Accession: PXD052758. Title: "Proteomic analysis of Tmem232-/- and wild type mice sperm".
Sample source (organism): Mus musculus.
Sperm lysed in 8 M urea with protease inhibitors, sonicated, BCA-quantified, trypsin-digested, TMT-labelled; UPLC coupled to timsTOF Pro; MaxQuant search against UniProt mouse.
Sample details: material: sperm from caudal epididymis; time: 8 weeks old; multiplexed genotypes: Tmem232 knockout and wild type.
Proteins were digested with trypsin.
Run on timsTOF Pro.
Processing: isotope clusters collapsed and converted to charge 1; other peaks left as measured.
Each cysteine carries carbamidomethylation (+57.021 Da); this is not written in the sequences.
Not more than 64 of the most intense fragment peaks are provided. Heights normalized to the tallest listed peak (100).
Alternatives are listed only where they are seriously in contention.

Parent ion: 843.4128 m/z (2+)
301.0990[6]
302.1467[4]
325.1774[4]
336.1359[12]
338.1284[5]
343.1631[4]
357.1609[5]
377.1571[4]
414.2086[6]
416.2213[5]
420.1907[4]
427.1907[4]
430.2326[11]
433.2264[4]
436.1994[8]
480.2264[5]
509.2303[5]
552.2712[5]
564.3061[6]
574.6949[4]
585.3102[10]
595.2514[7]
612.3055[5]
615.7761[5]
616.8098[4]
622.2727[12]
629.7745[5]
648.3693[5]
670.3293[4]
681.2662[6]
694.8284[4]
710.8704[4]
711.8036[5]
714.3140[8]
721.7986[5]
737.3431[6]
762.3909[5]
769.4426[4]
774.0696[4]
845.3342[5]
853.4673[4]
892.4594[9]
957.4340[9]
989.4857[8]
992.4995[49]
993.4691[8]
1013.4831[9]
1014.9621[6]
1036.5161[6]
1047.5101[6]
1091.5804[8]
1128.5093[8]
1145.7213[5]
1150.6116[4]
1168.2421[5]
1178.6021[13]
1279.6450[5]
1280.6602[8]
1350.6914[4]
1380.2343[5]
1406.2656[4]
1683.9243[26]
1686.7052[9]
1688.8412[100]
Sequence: GMFATSVTENVLSSSR
How sure: 0.90
Modifications: none; Backbone bonds with an ion: 6 of 15; Protein: Glycerol-3-phosphate acyltransferase 1, mitochondrial (Gpam, Q61586); Position in protein: 123-138; Taxon: Mus musculus
Ion assignments:
301.0990[6] <unassigned>
302.1467[4] <unassigned>
325.1774[4] <unassigned>
336.1359[12] <b3>
338.1284[5] <unassigned>
343.1631[4] <unassigned>
357.1609[5] <unassigned>
377.1571[4] <unassigned>
414.2086[6] <unassigned>
416.2213[5] <unassigned>
420.1907[4] <unassigned>
427.1907[4] <unassigned>
430.2326[11] <unassigned>
433.2264[4] <unassigned>
436.1994[8] <unassigned>
480.2264[5] <unassigned>
509.2303[5] <unassigned>
552.2712[5] <unassigned>
564.3061[6] <unassigned>
574.6949[4] <unassigned>
585.3102[10] <unassigned>
595.2514[7] <b6>
612.3055[5] <unassigned>
615.7761[5] <unassigned>
616.8098[4] <unassigned>
622.2727[12] <unassigned>
629.7745[5] <unassigned>
648.3693[5] <y6>
670.3293[4] <unassigned>
681.2662[6] <unassigned>
694.8284[4] <unassigned>
710.8704[4] <unassigned>
711.8036[5] <unassigned>
714.3140[8] <unassigned>
721.7986[5] <unassigned>
737.3431[6] <unassigned>
762.3909[5] <unassigned>
769.4426[4] <unassigned>
774.0696[4] <unassigned>
845.3342[5] <unassigned>
853.4673[4] <unassigned>
892.4594[9] <unassigned>
957.4340[9] <unassigned>
989.4857[8] <unassigned>
992.4995[49] <y9>
993.4691[8] <unassigned>
1013.4831[9] <unassigned>
1014.9621[6] <unassigned>
1036.5161[6] <unassigned>
1047.5101[6] <unassigned>
1091.5804[8] <y10>
1128.5093[8] <unassigned>
1145.7213[5] <unassigned>
1150.6116[4] <unassigned>
1168.2421[5] <unassigned>
1178.6021[13] <y11>
1279.6450[5] <y12>
1280.6602[8] <unassigned>
1350.6914[4] <y13>
1380.2343[5] <unassigned>
1406.2656[4] <unassigned>
1683.9243[26] <unassigned>
1686.7052[9] <unassigned>
1688.8412[100] <unassigned>